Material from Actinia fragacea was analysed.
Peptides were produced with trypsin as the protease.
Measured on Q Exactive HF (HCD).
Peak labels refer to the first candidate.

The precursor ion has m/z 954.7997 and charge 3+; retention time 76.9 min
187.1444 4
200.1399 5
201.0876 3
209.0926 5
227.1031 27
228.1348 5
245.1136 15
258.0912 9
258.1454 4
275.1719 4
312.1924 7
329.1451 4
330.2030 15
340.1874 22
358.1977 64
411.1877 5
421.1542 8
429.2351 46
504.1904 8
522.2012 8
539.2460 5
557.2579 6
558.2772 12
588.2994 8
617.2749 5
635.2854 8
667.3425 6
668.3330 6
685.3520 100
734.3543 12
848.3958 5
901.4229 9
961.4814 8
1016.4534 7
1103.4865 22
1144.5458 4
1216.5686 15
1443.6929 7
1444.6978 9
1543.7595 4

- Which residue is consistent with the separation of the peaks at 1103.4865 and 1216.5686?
  The two peaks differ by 113.0821; this matches leucine or isoleucine (L/I), residue mass 113.0841.

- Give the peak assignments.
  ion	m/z
y2 +QK	275.1719
y5 +PSE	588.2994
y6 +P	685.3520
y8 +SE	901.4229
y9 +D	1016.4534
y10 +S	1103.4865
y11 +L	1216.5686
y13 +NI	1443.6929
b2 +[Acetyl]-TT	245.1136
b3 +L	358.1977
b4 +A	429.2351
b5 +E	558.2772
y2-NH3	258.1454
y6-H2O	667.3425
y20-NH3²⁺	1144.5458
b2-H2O	227.1031
b3-H2O	340.1874
a3	330.2030
internal NI-CO	200.1399
internal AE	201.0876
internal NI	228.1348
internal PC[Carbamidomethyl]	258.0912
internal AEQ	329.1451
internal SEPP	411.1877
internal PC[Carbamidomethyl]Y	421.1542
internal PC[Carbamidomethyl]YT	522.2012
internal PPSEQ	539.2460
internal PC[Carbamidomethyl]YTL	635.2854
internal PC[Carbamidomethyl]YTLV	734.3543
y13 13C	1444.6978

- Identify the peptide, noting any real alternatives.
  [Acetyl]-TTLAEQPC[Carbamidomethyl]YTLVNILSDSEPPSEQK - near certain, 99%

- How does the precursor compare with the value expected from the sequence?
  The error is +4.6 ppm relative to the theoretical m/z of 954.7953.

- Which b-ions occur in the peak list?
  b2, b3, b4 and b5.

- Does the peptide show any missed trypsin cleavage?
  It has none.

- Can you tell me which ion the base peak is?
  The peak at m/z 685.3520 is the ion y6, which here means the last 6 residues (PPSEQK), charge 1+.